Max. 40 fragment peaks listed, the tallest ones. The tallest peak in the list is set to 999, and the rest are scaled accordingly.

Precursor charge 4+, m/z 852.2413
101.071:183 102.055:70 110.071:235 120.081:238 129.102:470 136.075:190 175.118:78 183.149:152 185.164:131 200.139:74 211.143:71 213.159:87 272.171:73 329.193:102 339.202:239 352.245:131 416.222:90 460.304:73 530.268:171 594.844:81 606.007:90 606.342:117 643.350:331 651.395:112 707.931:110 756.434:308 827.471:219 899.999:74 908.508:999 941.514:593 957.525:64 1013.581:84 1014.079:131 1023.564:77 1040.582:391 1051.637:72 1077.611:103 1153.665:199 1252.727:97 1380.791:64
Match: IVKHAFEIIHLLTGENPLQVLVNAIINSGPR, probability 99%
PTMs: none
Molecular formula: C156H257N43O42
Error: +1.9 ppm
Measured neutral mass: 3404.936 Da
Marked peaks:
mz,ion
175.12,y1
272.17,y2
329.19,y3
416.22,y4
530.27,y5
643.35,y6
756.43,y7
827.47,y8
941.51,y9
1040.58,y10
1153.67,y11
1252.73,y12
1380.79,y13
213.16,b2
1051.64,b9
594.84,b10++
651.40,b11++
707.93,b12++
908.51,b16++
606.01,b16+++
1013.58,b18++
1077.61,b19++
1023.56,y10-NH3
460.30,b4-H2O
900.00,b16-NH3++
185.16,a2
183.15,internal PL-CO
211.14,internal PL
339.20,internal PLQ
101.07,Imm-Q
102.06,Imm-E
110.07,Imm-H
120.08,Imm-F
606.34,b16+++ isotope
1014.08,b18++ isotope

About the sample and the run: Sample origin: Homo sapiens. Sample details: material: peripheral blood mononuclear cells; treatment: inflammatory stimulation; extract: nuclear proteins; method: Q Exactive LC-MS/MS. For digestion, trypsin was used. Fragmentation type: HCD.